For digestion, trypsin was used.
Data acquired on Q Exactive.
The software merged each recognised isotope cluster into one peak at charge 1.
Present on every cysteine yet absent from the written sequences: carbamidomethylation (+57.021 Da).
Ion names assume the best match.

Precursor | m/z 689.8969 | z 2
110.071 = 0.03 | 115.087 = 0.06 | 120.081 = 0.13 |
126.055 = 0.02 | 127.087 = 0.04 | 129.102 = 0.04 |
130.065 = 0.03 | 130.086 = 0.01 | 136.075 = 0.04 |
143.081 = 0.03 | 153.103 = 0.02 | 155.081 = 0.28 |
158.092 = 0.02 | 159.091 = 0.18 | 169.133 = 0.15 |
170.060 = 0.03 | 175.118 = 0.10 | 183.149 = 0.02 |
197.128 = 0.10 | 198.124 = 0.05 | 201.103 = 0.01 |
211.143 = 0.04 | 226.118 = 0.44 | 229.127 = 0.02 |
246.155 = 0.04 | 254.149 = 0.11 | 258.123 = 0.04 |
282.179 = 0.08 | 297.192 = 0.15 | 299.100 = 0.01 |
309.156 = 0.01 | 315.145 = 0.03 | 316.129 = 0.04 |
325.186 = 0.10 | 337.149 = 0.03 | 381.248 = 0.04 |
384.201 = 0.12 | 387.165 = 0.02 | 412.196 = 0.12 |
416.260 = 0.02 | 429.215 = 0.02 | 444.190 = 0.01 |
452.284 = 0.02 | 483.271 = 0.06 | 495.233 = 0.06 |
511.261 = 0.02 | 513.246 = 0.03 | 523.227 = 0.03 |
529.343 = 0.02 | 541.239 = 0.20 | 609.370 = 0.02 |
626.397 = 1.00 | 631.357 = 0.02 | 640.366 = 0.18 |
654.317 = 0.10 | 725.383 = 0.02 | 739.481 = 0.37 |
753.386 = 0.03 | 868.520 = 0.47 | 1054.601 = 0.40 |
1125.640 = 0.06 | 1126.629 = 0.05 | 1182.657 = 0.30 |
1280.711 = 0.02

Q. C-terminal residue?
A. Arginine [R].

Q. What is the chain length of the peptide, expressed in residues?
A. The peptide is 13 residues long.

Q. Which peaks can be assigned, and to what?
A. 175.118 -> y1 | 246.155 -> y2 | 416.260 -> y4 | 529.343 -> y5 | 626.397 -> y6 | 739.481 -> y7 | 868.520 -> y8 | 1054.601 -> y9 | 1125.640 -> y10 | 1182.657 -> y11 | 197.128 -> b2 | 254.149 -> b3 | 325.186 -> b4 | 511.261 -> b5 | 753.386 -> b7 | 158.092 -> y1-NH3 | 229.127 -> y2-NH3 | 609.370 -> y6-NH3 | 631.357 -> y12-H2O²⁺ | 169.133 -> a2 | 297.192 -> a4 | 483.271 -> a5 | 127.087 -> int. PG-CO | 155.081 -> int. PG | 183.149 -> int. IP-CO | 211.143 -> int. IP | 226.118 -> int. PGA | 258.123 -> int. AW | 282.179 -> int. PLA | 315.145 -> int. GAW | 316.129 -> int. WE | 381.248 -> int. PLAV | 387.165 -> int. AWE | 412.196 -> int. PGAW | 429.215 -> int. WEI | 452.284 -> int. PLAVA | 541.239 -> int. PGAWE | 654.317 -> int. PGAWEI | 159.091 -> imm. W

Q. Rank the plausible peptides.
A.
- VPGAWEIPLAVAR: 99%

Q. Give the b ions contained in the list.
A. b2, b3, b4, b5 and b7.

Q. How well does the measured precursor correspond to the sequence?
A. Error in ppm: +1.7 (calculated m/z 689.8957).

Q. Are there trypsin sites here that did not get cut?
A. No site was missed.